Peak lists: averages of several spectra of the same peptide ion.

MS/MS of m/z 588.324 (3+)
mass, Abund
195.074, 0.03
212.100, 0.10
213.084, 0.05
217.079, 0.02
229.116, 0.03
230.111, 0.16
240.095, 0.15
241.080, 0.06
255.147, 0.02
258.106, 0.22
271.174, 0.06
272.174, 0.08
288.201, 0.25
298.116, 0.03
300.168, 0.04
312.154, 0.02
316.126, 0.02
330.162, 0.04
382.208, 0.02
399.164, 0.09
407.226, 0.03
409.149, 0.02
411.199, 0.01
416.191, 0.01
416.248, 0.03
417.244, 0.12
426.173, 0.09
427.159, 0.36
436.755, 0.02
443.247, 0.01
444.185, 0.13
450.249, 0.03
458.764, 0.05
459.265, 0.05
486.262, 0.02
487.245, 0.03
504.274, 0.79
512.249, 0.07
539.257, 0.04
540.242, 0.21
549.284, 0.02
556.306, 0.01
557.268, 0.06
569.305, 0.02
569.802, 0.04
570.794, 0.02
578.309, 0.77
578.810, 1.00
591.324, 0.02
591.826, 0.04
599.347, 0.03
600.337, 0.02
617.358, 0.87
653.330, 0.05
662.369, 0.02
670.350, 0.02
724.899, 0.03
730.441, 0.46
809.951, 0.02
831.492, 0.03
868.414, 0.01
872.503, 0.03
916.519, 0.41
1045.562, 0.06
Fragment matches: 549.28 (y5) | 662.37 (y6) | 872.50 (y8) | 436.76 (y8^2) | 724.90 (y13^2) | 809.95 (y15^2)
Candidate sequences:
1. SGGLGDLKYPLISDVTK, probability 0.90
PTMs: none
Elemental formula: C79H131N19O26
Monoisotopic mass: 1761.9513 Da
Explained intensity: 2%
Bonds covered: 5 of 16
Order not shown by the fragments: S1-G2, G3-L4, G5-Y9, P10-L11, S13-K17

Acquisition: Organism of origin: Zea mays. Precursors were fragmented using CID.